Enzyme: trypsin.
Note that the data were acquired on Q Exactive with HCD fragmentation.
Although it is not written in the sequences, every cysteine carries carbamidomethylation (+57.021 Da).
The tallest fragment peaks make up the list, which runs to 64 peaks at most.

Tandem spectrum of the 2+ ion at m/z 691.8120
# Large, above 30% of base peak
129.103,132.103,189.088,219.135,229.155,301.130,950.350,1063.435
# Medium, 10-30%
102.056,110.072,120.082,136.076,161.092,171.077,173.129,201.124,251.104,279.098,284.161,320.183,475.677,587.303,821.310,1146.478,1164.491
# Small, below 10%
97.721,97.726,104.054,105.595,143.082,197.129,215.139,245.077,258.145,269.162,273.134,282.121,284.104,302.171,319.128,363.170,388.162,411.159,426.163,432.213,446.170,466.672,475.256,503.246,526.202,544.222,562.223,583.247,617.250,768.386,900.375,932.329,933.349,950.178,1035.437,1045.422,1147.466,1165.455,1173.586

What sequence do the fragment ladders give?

Precursor m/z 691.8120, charge 2+, neutral mass 1381.609 Da.

Take water plus a proton (19.018) as the start and read the y series from the C-terminus:
y1 132.103: +113.085 = L/I
y2 219.135: +87.032 = S
y3 320.183: +101.048 = T
From the final y ion to the full peptide (MH+): 1062.43 = residues left unassigned

The b-ion series, read from the N-terminus, with a start of 1.007 (one proton):
b2 301.130: +300.123 = possibly H + Y, or N + W (order not shown)
b3 388.162: +87.032 = S
b5 562.223: +174.061 = a gap consistent with S + S
b ion 821.310: +259.087 = possibly C(+57.02) + V, or M + Q (order not shown)
b ion 950.350: +129.040 = E
b ion 1063.435: +113.085 = L/I
b ion 1164.491: +101.056 = T
What remains between the final b ion and the whole peptide (MH+, less water)? 200.12 = possibly L/I + S, or T + V (order not shown)

From these steps alone: (300.123 Da)S(174.061 Da)(259.087 Da)ELTSL. L is written for L/I.

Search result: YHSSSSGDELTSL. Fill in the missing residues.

The gap of 300.123 is YH, calculated 300.122.
The gap of 174.061 is SS, calculated 174.064.
The gap of 259.087 is SGD, calculated 259.080.
Its calculated mass is 1381.600 Da, and the precursor gives 1381.609.

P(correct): 0.99
Peak annotations:
- y2, 219.135
- b9, 950.350
- b10, 1063.435
- internal-TS, 189.088
- b2, 301.130
- y1, 132.103
- Y immonium, 136.076
- b11-H2O, 1146.478
- b8, 821.310
- b11, 1164.491
- H immonium, 110.072
- y3, 320.183
- E immonium, 102.056
- y2-H2O, 201.124
- internal-TS-H2O, 171.077
- internal-TS-CO, 161.092
- b9²⁺, 475.677
- internal-DE, 245.077
- internal-LT, 215.139
- internal-LT-H2O, 197.129
- b5, 562.223
- b3, 388.162
- b8²⁺, 411.159
- a2, 273.134
- y3-H2O, 302.171
- b9-H2O²⁺, 466.672
- b10-H2O, 1045.422
- a10, 1035.437
- b5-H2O, 544.222
- b12-H2O²⁺, 617.250
- internal-SSSG, 319.128